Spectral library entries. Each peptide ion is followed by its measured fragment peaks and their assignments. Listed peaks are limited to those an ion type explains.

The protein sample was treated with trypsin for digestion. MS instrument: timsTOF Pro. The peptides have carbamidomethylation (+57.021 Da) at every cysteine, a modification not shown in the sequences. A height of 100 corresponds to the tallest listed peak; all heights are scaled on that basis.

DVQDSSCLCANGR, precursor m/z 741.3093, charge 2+
343.159	9 <b3+>
417.219	27 <y4+>
441.161	5 <b4-NH3+>
458.187	18 <b4+>
545.217	18 <b5+>
560.227	9 <y5-NH3+>
577.250	67 <y5+>
625.252	40 <y11-H2O++>
690.332	40 <y6+>
774.271	7 <b7-H2O+>
833.333	4 <y7-NH3+>
850.364	52 <y7+>
937.397	55 <y8+>
1024.427	49 <y9+>
1139.455	100 <y10+>
1267.511	79 <y11+>
Confidence: near certain

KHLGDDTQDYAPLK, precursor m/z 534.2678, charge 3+
357.247	88 <y3+>
379.239	19 <b3+>
428.290	38 <y4+>
439.207	12 <b8-H2O++>
505.730	20 <b9++>
551.290	26 <b5+>
574.764	11 <y10-NH3++>
591.347	17 <y5+>
648.306	21 <b6-H2O+>
666.315	62 <b6+>
706.374	100 <y6+>
767.364	47 <b7+>
817.408	42 <y7-NH3+>
834.423	28 <y7+>
992.440	16 <b9-H2O+>
Confidence: near certain

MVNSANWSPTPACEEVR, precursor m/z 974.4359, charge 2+
387.163	3 <internal NSAN>
485.216	7 <b5-H2O+>
503.223	6 <b5+>
600.240	9 <b6-NH3+>
617.270	18 <b6+>
692.299	7 <y5+>
775.351	7 <a7+>
786.322	18 <b7-NH3+>
803.346	30 <b7+>
859.376	4 <y15++>
860.388	42 <y7+>
890.381	14 <b8+>
961.436	5 <y8+>
965.430	4 <precursor-H2O++>
1058.490	64 <y9+>
1088.479	8 <b10+>
1145.522	43 <y10+>
1331.609	7 <y11+>
1445.645	7 <y12+>
1699.738	9 <y15-H2O+>
1947.865	100 <precursor+>
Confidence: near certain